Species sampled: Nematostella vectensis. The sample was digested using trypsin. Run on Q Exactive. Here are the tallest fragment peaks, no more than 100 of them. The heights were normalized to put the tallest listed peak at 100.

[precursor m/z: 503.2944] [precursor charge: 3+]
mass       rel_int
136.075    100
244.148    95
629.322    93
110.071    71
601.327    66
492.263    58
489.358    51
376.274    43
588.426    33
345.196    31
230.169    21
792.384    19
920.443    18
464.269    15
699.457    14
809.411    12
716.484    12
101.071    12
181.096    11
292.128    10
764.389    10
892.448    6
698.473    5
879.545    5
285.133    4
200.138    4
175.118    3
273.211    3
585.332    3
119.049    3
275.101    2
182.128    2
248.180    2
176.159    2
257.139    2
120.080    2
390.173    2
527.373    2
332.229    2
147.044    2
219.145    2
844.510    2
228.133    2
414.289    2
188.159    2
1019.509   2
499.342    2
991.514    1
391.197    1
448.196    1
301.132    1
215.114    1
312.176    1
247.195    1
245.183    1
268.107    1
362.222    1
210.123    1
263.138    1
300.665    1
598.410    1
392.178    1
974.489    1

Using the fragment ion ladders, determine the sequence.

The neutral mass of the precursor (m/z 503.2944, 3+) is 1506.861 Da.

y series, C-terminal residue first, counted from water plus a proton (19.018):
y1 376.274: +357.256 = K(+229.16)
y2 489.358: +113.084 = L/I
y3 588.426: +99.068 = V
y4 716.484: +128.058 = Q
y5 879.545: +163.061 = Y
Step from the final y ion to the whole peptide (MH+): 628.32 = an unassigned stretch

b ions in order from the N-terminus, measured from a proton (1.007):
b1 345.196: +344.189 = D with the terminal +229.16
b2 492.263: +147.067 = F
b3 629.322: +137.059 = H
b4 792.384: +163.062 = Y
b5 920.443: +128.059 = Q
b6 1019.509: +99.066 = V
End of the b ladder to MH+ - H2O: 470.35 = a gap consistent with K(+229.16) + L/I

[TMT6plex]-DFHYQVLK[TMT6plex] is the matched peptide, and its calculated mass is 1506.860 Da. Caveat: nothing in these steps tells L from I.

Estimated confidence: very strong
Peak assignments:
m/z 101.07: Q immonium
m/z 110.07: H immonium
m/z 120.08: F immonium
m/z 136.08: Y immonium
m/z 200.14: internal-QV-CO
m/z 228.13: internal-QV
m/z 230.17: tag ion
m/z 245.18: y_2++
m/z 257.14: internal-FH-CO
m/z 285.13: internal-FH
m/z 292.13: internal-YQ
m/z 345.20: b_1+
m/z 376.27: y_1+
m/z 391.20: internal-YQV
m/z 448.20: internal-FHY
m/z 464.27: a_2+
m/z 489.36: y_2+
m/z 492.26: b_2+
m/z 588.43: y_3+
m/z 601.33: a_3+
m/z 629.32: b_3+
m/z 698.47: y_4-H2O+
m/z 699.46: y_4-NH3+
m/z 716.48: y_4+
m/z 764.39: a_4+
m/z 792.38: b_4+
m/z 879.55: y_5+
m/z 892.45: a_5+
m/z 920.44: b_5+
m/z 991.51: a_6+
m/z 1019.51: b_6+